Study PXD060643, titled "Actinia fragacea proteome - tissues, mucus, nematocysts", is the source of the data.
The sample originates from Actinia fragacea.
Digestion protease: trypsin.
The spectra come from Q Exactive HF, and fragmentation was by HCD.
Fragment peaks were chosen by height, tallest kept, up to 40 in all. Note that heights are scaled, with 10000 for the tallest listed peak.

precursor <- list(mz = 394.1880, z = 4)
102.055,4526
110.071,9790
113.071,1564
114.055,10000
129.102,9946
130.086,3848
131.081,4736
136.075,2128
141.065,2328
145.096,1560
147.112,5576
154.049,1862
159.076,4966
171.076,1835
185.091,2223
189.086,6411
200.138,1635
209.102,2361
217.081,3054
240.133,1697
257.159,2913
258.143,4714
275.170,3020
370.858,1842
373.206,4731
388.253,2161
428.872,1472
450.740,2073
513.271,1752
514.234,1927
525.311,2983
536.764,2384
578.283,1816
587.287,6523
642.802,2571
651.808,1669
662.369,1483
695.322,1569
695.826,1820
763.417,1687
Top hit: (ac)-AASETGDHTHHIQK
Match confidence: almost certain, 99%
Precursor mass error: -3.3 ppm
Explained intensity: 84%
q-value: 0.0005
Protein: Adenosylhomocysteinase (LOC116289498, A0A6P8H9S9)
Residues: 2-15
Measured neutral mass: 1572.723 Da
Stretches of unproven order: G6-D7
Peak annotations:
102.055  E immonium
110.071  H immonium
114.055  b1
129.102  y1-H2O
130.086  y1-NH3
131.081  internal AS-CO
141.065  internal AS-H2O
147.112  y1
159.076  internal AS
185.091  b2
189.086  internal SE-CO
217.081  internal SE
257.159  y2-H2O
258.143  y2-NH3
275.170  y2
373.206  y6-H2O++
388.253  y3
450.740  y7++
525.311  y4
536.764  y9++
578.283  y10-H2O++
587.287  y10++
642.802  y11-H2O++
651.808  y11++
662.369  y5
695.322  y12++
695.826  y12++ iso1
763.417  y6